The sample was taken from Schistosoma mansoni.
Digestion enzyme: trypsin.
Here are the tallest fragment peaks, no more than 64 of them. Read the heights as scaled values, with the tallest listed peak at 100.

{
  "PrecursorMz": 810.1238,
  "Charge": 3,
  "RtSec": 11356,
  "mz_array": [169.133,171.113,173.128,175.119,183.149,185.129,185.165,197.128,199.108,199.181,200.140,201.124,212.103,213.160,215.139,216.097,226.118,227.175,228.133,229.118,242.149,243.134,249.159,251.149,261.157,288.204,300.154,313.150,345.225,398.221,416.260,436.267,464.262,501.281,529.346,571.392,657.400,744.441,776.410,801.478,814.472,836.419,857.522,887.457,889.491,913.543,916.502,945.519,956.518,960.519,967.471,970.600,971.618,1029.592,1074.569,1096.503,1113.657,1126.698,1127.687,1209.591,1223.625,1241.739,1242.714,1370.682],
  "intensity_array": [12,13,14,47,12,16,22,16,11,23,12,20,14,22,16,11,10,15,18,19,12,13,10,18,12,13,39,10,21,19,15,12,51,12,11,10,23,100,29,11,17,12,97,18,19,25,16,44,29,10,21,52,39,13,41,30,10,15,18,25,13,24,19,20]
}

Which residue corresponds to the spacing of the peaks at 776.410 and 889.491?
Observed 113.081, residue mass 113.084, matched to leucine or isoleucine (L/I).

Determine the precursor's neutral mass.
2427.350 Da. Working: subtract the proton mass 1.00728 from the m/z, then multiply by 3.

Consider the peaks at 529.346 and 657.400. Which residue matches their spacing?
Observed difference: 128.054. Matching residue: glutamine (Q). Residue mass: 128.059.

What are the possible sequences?
#1 GLGHVPSQIAGGIDGVLLSQLAGLR | almost certain

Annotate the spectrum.
y1 (175.119), y2 (288.204), y3 (345.225), y4 (416.260), y5 (529.346), y6 (657.400), y7 (744.441), y8 (857.522), y9 (970.600), y11 (1126.698), y12 (1241.739), b2 (171.113), b3 (228.133), b5 (464.262), b8 (776.410), b9 (889.491), b10 (960.519), b12 (1074.569), a3 (200.140), a5 (436.267), internal VP-CO (169.133), internal LS-CO (173.128), internal IA (185.129), internal VL-CO (185.165), internal VP (197.128), internal LL-CO (199.181), internal LS (201.124), internal VL (213.160), internal SQ (216.097), internal LL (227.175), internal ID (229.118), internal QI (242.149), internal PSQ (313.150)

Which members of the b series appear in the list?
b2, b3, b5, b8, b9, b10 and b12.

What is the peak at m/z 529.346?
m/z 529.346 corresponds to y5, i.e. the last 5 residues (LAGLR), charge 1+.

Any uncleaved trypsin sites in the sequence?
No.